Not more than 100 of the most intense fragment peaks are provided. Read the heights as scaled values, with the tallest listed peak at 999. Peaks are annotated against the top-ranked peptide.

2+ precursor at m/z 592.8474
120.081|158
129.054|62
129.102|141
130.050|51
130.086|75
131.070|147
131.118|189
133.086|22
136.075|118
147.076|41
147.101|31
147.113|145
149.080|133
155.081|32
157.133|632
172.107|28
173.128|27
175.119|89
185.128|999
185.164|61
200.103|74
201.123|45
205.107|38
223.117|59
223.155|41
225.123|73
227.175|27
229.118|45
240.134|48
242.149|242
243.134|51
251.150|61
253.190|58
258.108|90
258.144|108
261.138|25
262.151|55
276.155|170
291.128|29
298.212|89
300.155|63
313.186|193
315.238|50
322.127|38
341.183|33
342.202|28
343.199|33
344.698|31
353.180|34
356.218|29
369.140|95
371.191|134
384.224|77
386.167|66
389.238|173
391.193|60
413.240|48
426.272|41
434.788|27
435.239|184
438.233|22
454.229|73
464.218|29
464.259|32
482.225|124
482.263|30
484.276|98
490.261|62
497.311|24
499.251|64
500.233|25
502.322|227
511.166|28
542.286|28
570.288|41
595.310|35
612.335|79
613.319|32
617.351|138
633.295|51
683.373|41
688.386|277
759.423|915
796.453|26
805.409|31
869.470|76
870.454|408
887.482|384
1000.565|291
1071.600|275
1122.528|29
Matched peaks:
| m/z | ion |
|---|---|
| 147.113 | y1 |
| 276.155 | y2 |
| 389.238 | y3 |
| 502.322 | y4 |
| 617.351 | y5 |
| 688.386 | y6 |
| 344.698 | y6²⁺ |
| 759.423 | y7 |
| 887.482 | y8 |
| 1000.565 | y9 |
| 1071.600 | y10 |
| 185.128 | b2 |
| 298.212 | b3 |
| 426.272 | b4 |
| 497.311 | b5 |
| 683.373 | b7 |
| 796.453 | b8 |
| 129.102 | y1-H2O |
| 130.086 | y1-NH3 |
| 258.144 | y2-H2O |
| 869.470 | y8-H2O |
| 870.454 | y8-NH3 |
| 435.239 | y8-H2O²⁺ |
| 157.133 | a2 |
| 172.107 | int(QA-CO) |
| 200.103 | int(QA) |
| 201.123 | int(DL-CO) |
| 225.123 | int(LE-H2O) |
| 227.175 | int(LL) |
| 229.118 | int(DL) |
| 242.149 | int(LQ) |
| 243.134 | int(LE) |
| 258.108 | int(AAD) |
| 300.155 | int(ADL) |
| 313.186 | int(ALQ) |
| 342.202 | int(DLL) |
| 356.218 | int(LLE) |
| 371.191 | int(AADL) |
| 384.224 | int(ALQA) |
| 386.167 | int(QAAD) |
| 413.240 | int(ADLL) |
Call: IALQAADLLEK
Confidence: 99%
Molecular formula: C53H93N13O17
Precursor mass error: -0.8 ppm
Explained intensity: 72%
Backbone bonds with an ion: 10 of 10
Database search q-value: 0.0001
Species: Marchantia polymorpha
Neutral mass: 1183.680 Da
Order not shown by the fragments: none

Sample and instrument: The origin of the sample is Marchantia polymorpha. The digestion used trypsin. Acquired on Orbitrap Exploris 480 with HCD.